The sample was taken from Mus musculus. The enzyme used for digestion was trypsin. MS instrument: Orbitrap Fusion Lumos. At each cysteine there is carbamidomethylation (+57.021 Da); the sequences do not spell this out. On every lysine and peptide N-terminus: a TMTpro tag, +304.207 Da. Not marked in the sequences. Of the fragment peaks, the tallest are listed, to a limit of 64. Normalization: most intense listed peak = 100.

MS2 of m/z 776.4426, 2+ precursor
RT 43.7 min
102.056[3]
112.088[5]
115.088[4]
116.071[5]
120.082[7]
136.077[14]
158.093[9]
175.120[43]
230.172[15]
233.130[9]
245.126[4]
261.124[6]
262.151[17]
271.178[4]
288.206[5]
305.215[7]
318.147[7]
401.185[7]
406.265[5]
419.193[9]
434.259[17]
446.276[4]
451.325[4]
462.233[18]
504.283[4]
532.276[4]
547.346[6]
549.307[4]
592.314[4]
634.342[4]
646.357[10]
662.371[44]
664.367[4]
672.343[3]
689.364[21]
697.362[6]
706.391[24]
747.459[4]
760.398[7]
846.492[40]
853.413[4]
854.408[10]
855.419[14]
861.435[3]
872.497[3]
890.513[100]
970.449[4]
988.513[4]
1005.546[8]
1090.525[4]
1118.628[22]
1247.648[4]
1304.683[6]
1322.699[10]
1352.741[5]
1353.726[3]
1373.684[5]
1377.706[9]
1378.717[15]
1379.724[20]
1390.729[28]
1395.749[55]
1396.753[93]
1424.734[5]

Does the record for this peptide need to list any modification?
No modifications to list.

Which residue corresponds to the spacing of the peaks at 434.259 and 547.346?
Gap: 113.087 | Match: leucine or isoleucine (L/I) | Residue mass: 113.084

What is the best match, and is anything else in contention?
ELDLAPYGTLR
Estimated confidence: 0.99
Other contenders: n/a

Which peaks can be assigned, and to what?
y8	890.513
b3	662.371
y1	175.120
b5	846.492
y6	706.391
y10	1118.628
y6-17	689.364
b1	434.259
Imm-Y	136.077
internal PYGT	419.193
y1-17	158.093
internal PY-28	233.130
y9	1005.546
whole tag	305.215
y7-17	760.398
internal PYG	318.147
b2	547.346
internal PY	261.124
Imm-R-17	112.088
a1	406.265
y2	288.206
y9-17	988.513
y4	446.276
y2-17	271.178
y5-17	592.314
internal PYGTL	532.276
y8-18	872.497
Imm-E	102.056

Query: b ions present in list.
b1, b2, b3 and b5.

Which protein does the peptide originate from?
Synaptotagmin-12 (Syt12, Q920N7), residues 119 to 129.

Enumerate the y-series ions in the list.
y1, y2, y4, y6, y8, y9 and y10.